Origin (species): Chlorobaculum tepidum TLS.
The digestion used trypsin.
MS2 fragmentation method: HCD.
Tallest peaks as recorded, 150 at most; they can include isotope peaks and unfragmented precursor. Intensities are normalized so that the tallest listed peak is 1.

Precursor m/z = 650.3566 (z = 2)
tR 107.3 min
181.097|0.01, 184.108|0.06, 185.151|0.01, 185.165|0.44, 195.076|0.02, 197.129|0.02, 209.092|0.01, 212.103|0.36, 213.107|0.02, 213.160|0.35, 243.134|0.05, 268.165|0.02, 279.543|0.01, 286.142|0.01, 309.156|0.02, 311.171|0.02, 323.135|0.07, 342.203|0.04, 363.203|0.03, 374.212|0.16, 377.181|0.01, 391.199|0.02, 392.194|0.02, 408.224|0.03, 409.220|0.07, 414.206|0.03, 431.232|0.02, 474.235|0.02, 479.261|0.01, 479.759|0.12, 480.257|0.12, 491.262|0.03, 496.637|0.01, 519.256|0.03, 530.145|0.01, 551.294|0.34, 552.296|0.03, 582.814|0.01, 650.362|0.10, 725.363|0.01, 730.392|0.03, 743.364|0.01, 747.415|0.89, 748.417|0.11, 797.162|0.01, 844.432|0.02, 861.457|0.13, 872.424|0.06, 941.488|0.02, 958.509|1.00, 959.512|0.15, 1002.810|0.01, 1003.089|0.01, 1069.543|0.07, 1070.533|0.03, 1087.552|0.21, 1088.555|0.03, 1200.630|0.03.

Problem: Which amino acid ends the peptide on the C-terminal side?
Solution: R (arginine).

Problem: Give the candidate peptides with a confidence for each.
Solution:
1) VLEPNPVAASFR | 99%

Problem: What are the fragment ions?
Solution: 409.220 -> y3; 551.294 -> y5; 747.415 -> y7; 374.212 -> y7^2; 861.457 -> y8; 431.232 -> y8^2; 958.509 -> y9; 479.759 -> y9^2; 1087.552 -> y10; 1200.630 -> y11; 213.160 -> b2; 342.203 -> b3; 392.194 -> y3-NH3; 730.392 -> y7-NH3; 844.432 -> y8-NH3; 941.488 -> y9-NH3; 1069.543 -> y10-H2O; 1070.533 -> y10-NH3; 185.165 -> a2; 184.108 -> internal PN-CO; 197.129 -> internal PV; 212.103 -> internal PN; 243.134 -> internal LE; 268.165 -> internal PVA; 309.156 -> internal PNP; 311.171 -> internal NPV; 377.181 -> internal AASF; 408.224 -> internal PNPV; 479.261 -> internal PNPVA; 213.107 -> internal PN iso1; 480.257 -> y9^2 iso1; 552.296 -> y5 iso1; 748.417 -> y7 iso1; 959.512 -> y9 iso1; 1088.555 -> y10 iso1

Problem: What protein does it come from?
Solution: Methylenetetrahydrofolate dehydrogenase (mtd, Q8KEH0), residues 3 to 14.